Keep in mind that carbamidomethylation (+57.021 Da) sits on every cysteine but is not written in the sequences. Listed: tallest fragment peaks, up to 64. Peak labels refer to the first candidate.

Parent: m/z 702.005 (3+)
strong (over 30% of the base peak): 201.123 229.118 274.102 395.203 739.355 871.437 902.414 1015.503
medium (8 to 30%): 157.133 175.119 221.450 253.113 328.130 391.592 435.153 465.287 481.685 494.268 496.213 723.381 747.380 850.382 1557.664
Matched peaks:
175.12,y1 +R
395.20,y3 +YG
494.27,y4 +V
739.36,y6 +NM
902.41,y7 +Y
1015.50,y8 +L
274.10,b3 +ASD
Best match: ASDVWSLGCILYNMVYGR [strong]
Mods: only the fixed ones; Formula: C94H142N24O27S2; Calculated monoisotopic mass: 2102.9918 Da; Intensity explained: 39%; Cleavages seen: 7 of 17; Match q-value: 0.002; Measured neutral mass: 2102.993 Da; Stretches of unproven order: A1-D3, V4-I10, N13-M14, Y16-G17

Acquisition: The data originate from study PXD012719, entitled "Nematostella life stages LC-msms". The biological material was derived from Nematostella vectensis. Digestion was done with trypsin. Run on Q Exactive, fragmented with HCD.